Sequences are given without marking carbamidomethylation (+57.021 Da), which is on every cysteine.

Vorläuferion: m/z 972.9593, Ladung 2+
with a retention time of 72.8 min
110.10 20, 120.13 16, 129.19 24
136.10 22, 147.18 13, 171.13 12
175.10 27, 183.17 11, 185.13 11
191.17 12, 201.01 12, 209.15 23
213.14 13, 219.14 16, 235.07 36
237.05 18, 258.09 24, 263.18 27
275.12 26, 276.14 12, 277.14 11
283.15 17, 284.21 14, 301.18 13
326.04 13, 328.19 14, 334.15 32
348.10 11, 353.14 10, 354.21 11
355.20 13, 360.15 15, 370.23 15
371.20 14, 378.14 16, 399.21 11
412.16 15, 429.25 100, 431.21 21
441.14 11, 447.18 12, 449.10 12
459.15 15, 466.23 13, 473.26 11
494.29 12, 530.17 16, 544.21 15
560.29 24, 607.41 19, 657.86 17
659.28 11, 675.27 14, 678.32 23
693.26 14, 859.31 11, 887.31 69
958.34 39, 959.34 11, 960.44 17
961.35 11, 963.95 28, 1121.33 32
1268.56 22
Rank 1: YVAFETLYAPDDMPGQK
Match probability: 0.75
Other contenders: YVAFETIYAPDDMPGQK, 0.20
Precursor neutral mass: 1943.904 Da
Assignments (first sequence): 147.18 -> y1; 275.12 -> y2; 429.25 -> y4; 560.29 -> y5; 675.27 -> y6; 887.31 -> y8; 958.34 -> y9; 1121.33 -> y10; 263.18 -> b2; 334.15 -> b3; 258.09 -> y2-NH3; 412.16 -> y4-NH3; 693.26 -> b6-H2O; 235.07 -> a2; 963.95 -> precursor-H2O^2+; 120.13 -> immonium F; 959.34 -> y9 isotope

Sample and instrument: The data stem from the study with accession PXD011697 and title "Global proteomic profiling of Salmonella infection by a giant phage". Species sampled: Salmonella phage SPN3US. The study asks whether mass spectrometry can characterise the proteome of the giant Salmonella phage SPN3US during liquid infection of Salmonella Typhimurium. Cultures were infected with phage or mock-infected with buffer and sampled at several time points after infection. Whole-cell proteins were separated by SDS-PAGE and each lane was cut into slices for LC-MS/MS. Conditions of this sample: material: cells; medium: M9CA medium with glucose. The enzyme used for digestion was trypsin. Measurements were performed with Orbitrap Fusion Lumos as the instrument. MS2 resolution: low (0.5 m/z tolerance).